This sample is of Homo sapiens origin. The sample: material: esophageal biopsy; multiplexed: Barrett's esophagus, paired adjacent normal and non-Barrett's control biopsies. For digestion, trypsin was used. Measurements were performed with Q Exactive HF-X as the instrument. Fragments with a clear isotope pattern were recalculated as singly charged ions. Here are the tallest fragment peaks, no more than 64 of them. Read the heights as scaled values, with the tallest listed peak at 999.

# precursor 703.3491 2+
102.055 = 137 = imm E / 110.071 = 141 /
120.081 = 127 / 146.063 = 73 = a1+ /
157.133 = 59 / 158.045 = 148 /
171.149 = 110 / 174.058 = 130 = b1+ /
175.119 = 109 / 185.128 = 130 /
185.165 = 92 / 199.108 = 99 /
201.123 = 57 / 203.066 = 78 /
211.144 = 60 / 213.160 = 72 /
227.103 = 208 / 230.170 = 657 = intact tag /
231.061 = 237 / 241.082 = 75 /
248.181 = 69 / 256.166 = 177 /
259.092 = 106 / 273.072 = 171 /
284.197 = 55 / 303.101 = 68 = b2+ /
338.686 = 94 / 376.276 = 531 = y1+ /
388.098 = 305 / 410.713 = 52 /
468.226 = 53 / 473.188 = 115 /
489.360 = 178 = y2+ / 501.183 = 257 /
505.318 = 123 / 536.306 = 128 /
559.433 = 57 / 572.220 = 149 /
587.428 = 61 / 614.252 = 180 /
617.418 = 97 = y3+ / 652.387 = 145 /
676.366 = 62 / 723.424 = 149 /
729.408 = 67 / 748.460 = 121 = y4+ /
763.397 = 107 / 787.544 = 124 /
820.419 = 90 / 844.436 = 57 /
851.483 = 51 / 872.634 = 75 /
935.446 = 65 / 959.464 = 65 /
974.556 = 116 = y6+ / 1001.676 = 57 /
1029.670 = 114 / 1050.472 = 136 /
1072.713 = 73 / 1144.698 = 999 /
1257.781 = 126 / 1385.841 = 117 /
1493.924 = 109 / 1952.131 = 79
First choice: (ac)-MEEPEMQLK(tmt)
Confidence in the match: probable
Calculated mass: 1404.6832 Da | Precursor mass error: +0.3 ppm | Explained intensity: 24% | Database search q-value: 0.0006 | Order not shown by the fragments: P4-E5